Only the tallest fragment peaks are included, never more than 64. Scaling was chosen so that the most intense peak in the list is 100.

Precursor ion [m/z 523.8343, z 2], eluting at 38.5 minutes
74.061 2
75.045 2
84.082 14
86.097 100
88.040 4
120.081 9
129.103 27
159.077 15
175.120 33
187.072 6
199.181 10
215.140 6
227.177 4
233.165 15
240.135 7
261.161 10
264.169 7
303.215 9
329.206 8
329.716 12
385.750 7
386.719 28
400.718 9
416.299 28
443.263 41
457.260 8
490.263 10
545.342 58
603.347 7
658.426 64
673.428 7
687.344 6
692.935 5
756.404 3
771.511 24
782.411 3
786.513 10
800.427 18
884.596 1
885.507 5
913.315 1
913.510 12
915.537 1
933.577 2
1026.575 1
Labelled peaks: y6 = 673.428, y7 +I = 786.513, y8 +F = 933.577, b2 +IF = 261.161, y1-H2O = 129.103, b4-H2O = 443.263, a2 = 233.165, imm T = 74.061, imm K-NH3 = 84.082, imm L/I = 86.097, imm F = 120.081
Assignment: IFISTPLKK (very likely, 90%)
Formula: C51H87N11O12
Calculated monoisotopic mass: 1045.6536 Da
Matched intensity: 36%
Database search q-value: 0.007
Protein match: RNA helicase (PF3D7_0209800, Q9TY94)
Residues: 245-253
Organism: Plasmodium falciparum
Precursor neutral mass: 1045.654 Da
Residues the ladder does not order: S4-K9

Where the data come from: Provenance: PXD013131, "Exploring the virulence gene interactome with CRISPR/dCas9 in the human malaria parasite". Source species: Plasmodium falciparum 3D7. Sample conditions: strain: 3D7. Enzyme used for proteolysis: trypsin. Fragmentation by HCD; spectra measured on Q Exactive HF-X.